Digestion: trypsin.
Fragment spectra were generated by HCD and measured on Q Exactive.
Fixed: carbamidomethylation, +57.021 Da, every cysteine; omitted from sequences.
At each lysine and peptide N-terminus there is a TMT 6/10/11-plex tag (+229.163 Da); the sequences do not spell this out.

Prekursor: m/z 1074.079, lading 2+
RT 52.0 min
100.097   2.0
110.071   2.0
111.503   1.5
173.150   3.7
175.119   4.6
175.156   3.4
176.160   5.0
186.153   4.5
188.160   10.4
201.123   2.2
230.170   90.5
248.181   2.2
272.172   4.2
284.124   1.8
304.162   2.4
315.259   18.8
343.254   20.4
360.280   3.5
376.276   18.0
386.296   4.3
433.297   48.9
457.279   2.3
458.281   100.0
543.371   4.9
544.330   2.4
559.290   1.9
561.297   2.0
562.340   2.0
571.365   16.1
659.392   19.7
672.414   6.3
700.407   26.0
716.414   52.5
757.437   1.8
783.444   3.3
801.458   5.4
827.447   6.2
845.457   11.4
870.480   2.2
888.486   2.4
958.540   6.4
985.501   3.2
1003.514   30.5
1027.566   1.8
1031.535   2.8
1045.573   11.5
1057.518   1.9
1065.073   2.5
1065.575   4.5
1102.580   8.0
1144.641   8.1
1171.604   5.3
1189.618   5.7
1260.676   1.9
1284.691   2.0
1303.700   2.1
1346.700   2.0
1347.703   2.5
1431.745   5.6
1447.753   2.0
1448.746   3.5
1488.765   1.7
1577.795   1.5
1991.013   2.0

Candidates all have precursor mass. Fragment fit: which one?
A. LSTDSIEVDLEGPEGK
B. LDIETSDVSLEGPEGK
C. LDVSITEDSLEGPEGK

(B)
Matched b and y ions per candidate: 11 for A, 22 for B and 14 for C.

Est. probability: 99%
Assignments:
ion	m/z
int(SL)	201.123
tag ion	230.170
int(EGP)	284.124
a1	315.259
b1	343.254
y1	376.276
y2	433.297
b2	458.281
a3	543.371
y3-H2O	544.330
y3	562.340
b3	571.365
y4	659.392
a4	672.414
b4	700.407
y5	716.414
b5-H2O	783.444
b5	801.458
y6-H2O	827.447
y6	845.457
b6-H2O	870.480
b6	888.486
y7	958.540
b7-H2O	985.501
b7	1003.514
y8-H2O	1027.566
y8	1045.573
precursor-H2O(2+)	1065.073
precursor-H2O(2+) M+1	1065.575
b8	1102.580
y9	1144.641
b9-H2O	1171.604
b9	1189.618
b10-H2O	1284.691
y11	1346.700
y11 M+1	1347.703
b11	1431.745
y12	1447.753
y12 M+1	1448.746
b12	1488.765